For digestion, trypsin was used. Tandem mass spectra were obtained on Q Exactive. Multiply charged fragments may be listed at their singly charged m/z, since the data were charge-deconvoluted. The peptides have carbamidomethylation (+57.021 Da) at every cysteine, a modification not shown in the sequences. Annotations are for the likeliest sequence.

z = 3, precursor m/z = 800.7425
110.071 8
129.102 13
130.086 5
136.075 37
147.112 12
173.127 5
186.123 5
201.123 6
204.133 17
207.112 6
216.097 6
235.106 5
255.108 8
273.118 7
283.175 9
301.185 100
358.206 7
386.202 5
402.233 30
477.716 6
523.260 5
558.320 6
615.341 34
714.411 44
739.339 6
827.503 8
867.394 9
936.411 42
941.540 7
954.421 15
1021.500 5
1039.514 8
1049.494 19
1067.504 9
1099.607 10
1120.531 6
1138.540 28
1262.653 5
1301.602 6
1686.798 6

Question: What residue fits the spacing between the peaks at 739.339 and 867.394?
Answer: Gap: 128.055 | Match: glutamine (Q) | Residue mass: 128.059

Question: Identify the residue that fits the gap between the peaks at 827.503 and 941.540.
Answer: The difference is 114.037, which corresponds to asparagine (N), residue mass 114.043.

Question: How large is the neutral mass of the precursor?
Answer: 2399.206 Da = 3 × (m/z − 1.00728).

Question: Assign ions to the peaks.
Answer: imm H (110.07); y1-H2O (129.10); y1-NH3 (130.09); imm Y (136.08); y1 (147.11); SI-CO internal (173.13); y2-H2O (186.12); SI internal (201.12); y2 (204.13); AY-CO internal (207.11); QS internal (216.10); AY internal (235.11); b3-H2O (255.11); b3 (273.12); y3-H2O (283.18); y3 (301.19); a4 (358.21); b4 (386.20); y4 (402.23); b9(2+) (477.72); b5 (523.26); y6 (558.32); y7 (615.34); y8 (714.41); b7 (739.34); y9 (827.50); b8 (867.39); b9-H2O (936.41); y10 (941.54); b9 (954.42); a10 (1039.51); b10-H2O (1049.49); b10 (1067.50); y12 (1099.61); b11-H2O (1120.53); b11 (1138.54); y13 (1262.65); b12 (1301.60); b16 (1686.80)

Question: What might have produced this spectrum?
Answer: NGTLHSEQSIAYGTNIVGGVTPGK (confidence 99%)

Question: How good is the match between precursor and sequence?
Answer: The theoretical value, m/z 800.7433, yields a relative error of -1.0 ppm.

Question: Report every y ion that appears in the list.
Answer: y1, y2, y3, y4, y6, y7, y8, y9, y10, y12 and y13.

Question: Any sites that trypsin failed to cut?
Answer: Missed cleavages: none.

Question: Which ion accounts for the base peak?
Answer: The ion at m/z 301.185 is y3, corresponding to the last 3 residues (PGK), charge 1+.